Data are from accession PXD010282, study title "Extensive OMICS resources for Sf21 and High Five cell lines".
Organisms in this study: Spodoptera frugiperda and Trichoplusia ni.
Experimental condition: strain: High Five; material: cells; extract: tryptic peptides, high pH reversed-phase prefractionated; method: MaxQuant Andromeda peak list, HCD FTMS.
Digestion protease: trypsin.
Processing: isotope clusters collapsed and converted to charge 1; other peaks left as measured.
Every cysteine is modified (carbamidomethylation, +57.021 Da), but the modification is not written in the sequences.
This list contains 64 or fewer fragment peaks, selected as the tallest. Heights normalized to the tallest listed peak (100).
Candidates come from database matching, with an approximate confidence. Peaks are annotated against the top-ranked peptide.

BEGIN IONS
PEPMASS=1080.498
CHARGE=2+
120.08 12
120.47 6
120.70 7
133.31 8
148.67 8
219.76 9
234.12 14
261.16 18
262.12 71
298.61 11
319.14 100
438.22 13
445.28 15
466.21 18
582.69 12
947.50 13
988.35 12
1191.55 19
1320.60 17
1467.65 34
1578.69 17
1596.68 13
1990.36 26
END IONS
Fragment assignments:
261.16 y2 +NK
445.28 y4 +AI
1191.55 y11
1320.60 y12 +E
1467.65 y13 +F
262.12 b2 +NF
319.14 b3 +G
466.21 b4 +F
1578.69 y14-NH3
234.12 a2
120.08 imm. F
Assignment: NFGFVQFEDESSAQEAINK
Certainty: fairly high
Could also be: none
PTMs: none; Molecular formula: C95H138N24O34; Share of listed intensity explained: 71%; Bonds covered: 8 of 18; Precursor neutral mass: 2158.981 Da; Residues whose order the peaks leave open: N1-F2, V5-Q6, D9-E15, A16-I17, N18-K19